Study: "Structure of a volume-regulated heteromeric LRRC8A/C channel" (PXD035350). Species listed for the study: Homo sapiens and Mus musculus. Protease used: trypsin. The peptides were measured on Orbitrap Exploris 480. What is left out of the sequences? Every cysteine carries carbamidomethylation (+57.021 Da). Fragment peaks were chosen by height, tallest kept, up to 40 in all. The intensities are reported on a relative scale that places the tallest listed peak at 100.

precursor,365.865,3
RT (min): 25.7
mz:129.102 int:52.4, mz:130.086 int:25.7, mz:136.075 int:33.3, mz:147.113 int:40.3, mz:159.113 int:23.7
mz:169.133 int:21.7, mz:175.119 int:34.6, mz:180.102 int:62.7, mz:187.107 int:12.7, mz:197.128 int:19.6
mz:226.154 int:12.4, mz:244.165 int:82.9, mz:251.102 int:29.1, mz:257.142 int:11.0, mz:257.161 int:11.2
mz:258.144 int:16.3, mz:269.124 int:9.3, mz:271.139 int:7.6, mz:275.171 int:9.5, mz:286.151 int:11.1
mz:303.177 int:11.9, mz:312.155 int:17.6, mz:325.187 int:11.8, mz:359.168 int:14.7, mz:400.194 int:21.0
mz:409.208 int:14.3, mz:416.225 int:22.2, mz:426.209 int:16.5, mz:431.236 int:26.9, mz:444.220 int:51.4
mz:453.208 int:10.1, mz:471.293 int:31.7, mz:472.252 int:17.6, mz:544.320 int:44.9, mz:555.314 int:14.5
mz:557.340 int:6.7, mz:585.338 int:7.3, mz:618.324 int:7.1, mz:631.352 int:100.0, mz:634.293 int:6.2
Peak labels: 129.10 y1-H2O; 130.09 y1-NH3; 147.11 y1; 180.10 y3(2+); 226.15 y2-H2O; 244.17 y2; 269.12 b2-NH3; 271.14 b5(2+); 286.15 b2; 312.16 int. PVD; 409.21 int. PPVD; 416.23 a4; 426.21 b4-H2O; 444.22 b4; 555.31 y5
Matches:
1) ERGTPPVDPK, 0.99
Molecular formula: C47H78N14O16
Matched intensity: 45%
Backbone bonds with an ion: 6 of 9
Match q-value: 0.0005
Observed mass: 1094.573 Da